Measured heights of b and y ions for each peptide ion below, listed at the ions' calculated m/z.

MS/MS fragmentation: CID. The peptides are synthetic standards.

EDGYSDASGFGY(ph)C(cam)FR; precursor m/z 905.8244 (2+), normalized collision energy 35
322.187	30	y2
465.162	20	b4
482.218	150	y3
493.683	10	y7^2
537.199	20	y8^2
552.194	20	b5
572.718	30	y9^2
630.231	30	y10^2
667.221	80	b6
673.747	160	y11^2
725.248	170	y4
738.258	90	b7
755.279	70	y12^2
782.269	999	y5
783.790	320	y13^2
825.290	190	b8
841.303	320	y14^2
882.311	210	b9
929.338	310	y6
986.359	799	y7
1029.380	150	b10
1073.391	729	y8
1086.401	60	b11
1144.428	440	y9
1259.455	260	y10
1329.431	70	b12
1346.487	280	y11
1566.572	10	y13
1636.530	30	b14

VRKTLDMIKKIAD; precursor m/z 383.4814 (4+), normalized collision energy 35
128.762	110	b3^3
134.045	90	y1
192.640	110	b3^2
205.082	50	y2
243.163	70	b4^2
256.177	170	b2
273.498	20	y7^3
282.162	20	b7^3
287.682	60	y5^2
299.705	40	b5^2
311.841	50	y8^3
318.166	40	y3
319.857	10	b8^3
344.224	70	y6^2
349.535	60	y9^3
357.219	310	b6^2
362.555	40	b9^3
384.272	50	b3
405.253	70	b10^3
409.744	410	y7^2
422.739	200	b7^2
425.916	30	y11^3
442.948	140	b11^3
446.261	150	y4
466.627	430	b12^3
467.257	999	y8^2
477.950	170	y12^3
479.281	70	b8^2
485.319	180	b4
523.799	759	y9^2
543.329	80	b9^2
574.356	320	y5
598.404	40	b5
607.376	30	b10^2
687.440	40	y6
713.430	30	b6
844.471	10	b7

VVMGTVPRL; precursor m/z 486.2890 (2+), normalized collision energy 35
199.144	400	b2
288.203	40	y2
330.185	100	b3
385.256	340	y3
387.206	679	b4
420.742	80	b8^2
436.755	40	y8^2
585.372	140	y5
587.322	160	b6
642.393	440	y6
773.434	999	y7
840.476	20	b8
872.502	10	y8

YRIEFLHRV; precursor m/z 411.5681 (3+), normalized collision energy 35
206.127	450	y3^2
262.669	280	y4^2
274.187	290	y2
281.653	100	b4^2
320.172	120	b2
336.203	529	y5^2
355.187	180	b5^2
400.724	50	y6^2
411.246	30	y3
433.256	90	b3
457.266	60	y7^2
480.259	90	b7^2
524.330	609	y4
535.317	80	y8^2
558.309	60	b8^2
562.298	779	b4
671.399	140	y5
709.367	999	b5
822.451	160	b6

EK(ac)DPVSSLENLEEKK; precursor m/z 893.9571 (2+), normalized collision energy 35
275.208	30	y2
300.155	30	b2
404.250	40	y3
415.182	150	b3
501.777	10	y8^2
512.235	10	b4
514.251	10	b9^2
533.293	60	y4
588.809	30	y10^2
611.304	60	b5
638.343	20	y11^2
646.377	40	y5
686.870	999	y12^2
698.336	40	b6
744.383	230	y13^2
756.857	20	b13^2
760.420	160	y6
785.368	70	b7
820.904	50	b14^2
829.436	380	y14^2
1002.547	70	y8
1027.494	40	b9
1089.579	190	y9
1141.537	40	b10
1176.611	450	y10
1254.621	40	b11
1275.679	30	y11
1372.732	669	y12
1383.664	30	b12
1487.759	140	y13
1512.706	30	b13
1640.801	20	b14

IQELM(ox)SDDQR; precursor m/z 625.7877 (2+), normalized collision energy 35
242.150	270	b2
303.178	310	y2
371.193	230	b3
418.204	120	y3
440.695	10	y7^2
484.277	110	b4
505.216	20	y8^2
533.231	80	y4
569.246	160	y9^2
620.263	260	y5
718.344	20	b6
767.299	340	y6
833.371	60	b7
880.383	380	y7
948.398	220	b8
1009.425	999	y8
1076.456	40	b9

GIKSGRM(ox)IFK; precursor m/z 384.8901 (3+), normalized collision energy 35
147.113	48	y1
171.113	63	b2
300.185	16	b6^2
373.703	143	b7^2
427.731	270	y7^2
430.245	48	b8^2
491.779	999	y8^2
503.779	111	b9^2
854.455	16	y7

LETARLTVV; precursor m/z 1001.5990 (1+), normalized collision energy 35
344.182	20	b3
415.219	10	b4
571.320	170	b5
587.388	40	y5
658.425	60	y6
684.404	30	b6
759.472	999	y7
785.452	100	b7
884.520	509	b8
888.515	20	y8

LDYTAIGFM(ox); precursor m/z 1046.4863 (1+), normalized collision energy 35
313.122	30	y2
370.143	60	y3
483.227	490	y4
493.229	10	b4
554.264	220	y5
564.266	410	b5
655.312	130	y6
677.350	949	b6
734.372	240	b7
818.375	180	y7
881.440	999	b8

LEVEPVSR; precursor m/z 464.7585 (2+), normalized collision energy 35
175.119	20	y1
229.640	60	y4^2
243.134	649	b2
262.151	20	y2
342.202	130	b3
343.695	60	y6^2
408.217	30	y7^2
458.272	370	y4
471.245	50	b4
587.315	310	y5
667.366	10	b6
686.383	999	y6
815.426	30	y7

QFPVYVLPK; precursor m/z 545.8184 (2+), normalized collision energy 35
244.166	100	y2
276.134	190	b2
357.250	470	y3
373.187	20	b3
408.255	999	y7^2
456.318	210	y4
472.255	50	b4
481.789	20	y8^2
619.381	320	y5
635.319	10	b5
718.450	180	y6
734.387	30	b6
815.503	719	y7
847.471	20	b7